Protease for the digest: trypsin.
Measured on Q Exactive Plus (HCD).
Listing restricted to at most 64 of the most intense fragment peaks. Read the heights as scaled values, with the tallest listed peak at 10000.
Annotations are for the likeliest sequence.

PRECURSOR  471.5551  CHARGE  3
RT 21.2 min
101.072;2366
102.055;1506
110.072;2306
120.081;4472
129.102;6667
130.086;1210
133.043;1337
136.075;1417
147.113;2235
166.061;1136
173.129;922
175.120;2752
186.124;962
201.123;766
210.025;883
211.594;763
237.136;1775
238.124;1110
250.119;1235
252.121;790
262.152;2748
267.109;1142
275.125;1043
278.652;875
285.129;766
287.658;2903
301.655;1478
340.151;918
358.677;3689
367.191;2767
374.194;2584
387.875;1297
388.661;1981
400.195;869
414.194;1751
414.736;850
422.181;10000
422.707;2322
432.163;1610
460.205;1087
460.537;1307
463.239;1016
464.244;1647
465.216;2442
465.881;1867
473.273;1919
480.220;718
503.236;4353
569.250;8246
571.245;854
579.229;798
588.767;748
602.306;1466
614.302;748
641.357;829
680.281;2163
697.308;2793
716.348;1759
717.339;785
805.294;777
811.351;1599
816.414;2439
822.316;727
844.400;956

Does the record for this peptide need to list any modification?
Yes, specifically carbamidomethylation on C9.

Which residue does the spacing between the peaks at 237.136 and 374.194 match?
Delta = 137.058; match: histidine (H) (residue mass 137.059).

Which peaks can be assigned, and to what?
422.181,y3+
569.250,y4+
120.081,F immonium
503.236,b4+
358.677,b6++
697.308,y5+
175.120,y1+
262.152,y2+
374.194,b3+
816.414,a7+
101.072,Q immonium
422.707,b7++
110.072,H immonium
680.281,y5-NH3+
465.881,precursor-NH3+++
237.136,b2+
716.348,b6+
414.194,b7-NH3++
811.351,y6+
102.055,E immonium
301.655,b5++
602.306,b5+
133.043,C(cam) immonium
267.109,int. HE
275.125,int. HH
844.400,b7+
340.151,y5-H2O++
252.121,b4++
285.129,y4++
211.594,y3++
588.767,y9++
480.220,int. HEVN

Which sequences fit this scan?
{"VHHEVNQFC[Carbamidomethyl]SR": 0.99}

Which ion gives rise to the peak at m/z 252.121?
m/z 252.121 is labelled b4++, which refers to the first 4 residues (VHHE), charge 2+.